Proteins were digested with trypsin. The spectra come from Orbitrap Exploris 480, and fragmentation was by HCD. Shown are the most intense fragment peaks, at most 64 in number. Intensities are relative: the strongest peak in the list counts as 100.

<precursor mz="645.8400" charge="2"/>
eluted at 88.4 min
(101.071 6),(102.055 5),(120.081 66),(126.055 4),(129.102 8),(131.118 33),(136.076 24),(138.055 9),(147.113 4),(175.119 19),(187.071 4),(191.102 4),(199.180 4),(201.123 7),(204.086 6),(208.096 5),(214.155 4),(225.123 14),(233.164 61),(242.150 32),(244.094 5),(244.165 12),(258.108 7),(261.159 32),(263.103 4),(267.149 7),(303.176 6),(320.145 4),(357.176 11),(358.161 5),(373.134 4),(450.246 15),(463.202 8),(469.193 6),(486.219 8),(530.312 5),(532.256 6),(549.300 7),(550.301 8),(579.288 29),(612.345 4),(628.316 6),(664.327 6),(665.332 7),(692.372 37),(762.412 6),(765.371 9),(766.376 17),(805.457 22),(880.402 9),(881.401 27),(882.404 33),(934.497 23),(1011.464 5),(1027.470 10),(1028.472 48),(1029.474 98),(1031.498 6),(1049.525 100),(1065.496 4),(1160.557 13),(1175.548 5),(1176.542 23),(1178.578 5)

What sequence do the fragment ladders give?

For precursor m/z 645.8400 and charge 2+: neutral mass 1289.665 Da.

Reading from the C-terminal end, the y series starts at water plus a proton (19.018):
y1 175.119: +156.101 = R
y2 303.176: +128.057 = Q
y3 450.246: +147.070 = F
y4 579.288: +129.042 = E
y5 692.372: +113.084 = L/I
y6 805.457: +113.085 = L/I
y7 934.497: +129.040 = E
y8 1049.525: +115.028 = D
Gap between the last y ion and the whole peptide (MH+): 241.15 = tentatively L/I + Q, order unknown

b-ion series, N-terminus onward, starting at 1.007 (a proton):
b2 242.150: +241.143 = tentatively L/I + Q, order unknown
b3 357.176: +115.026 = D
b4 486.219: +129.043 = E

What the steps support is {241.143}DELLEFQR; they leave the rest open. Mass does not tell L from I, so L stands for either.

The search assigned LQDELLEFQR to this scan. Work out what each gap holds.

- LQ: calculated 241.143, observed 241.143
Total: 1289.662 Da calculated, 1289.665 Da from the precursor.

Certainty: 0.99
Fragment annotation: 101.071 immonium Q; 102.055 immonium E; 120.081 immonium F; 175.119 y1; 214.155 a2; 225.123 b2-NH3; 242.150 b2; 303.176 y2; 357.176 b3; 358.161 int(DEL); 373.134 int(QDE); 450.246 y3; 469.193 b4-NH3; 486.219 b4; 579.288 y4; 692.372 y5; 805.457 y6; 934.497 y7; 1049.525 y8; 1160.557 y9-NH3
Probably co-isolated: IFFDTDSSSIR [z=2] - 261.159 b2; 549.300 y5; 664.327 y6; 765.371 y7; 880.402 y8; 1027.470 y9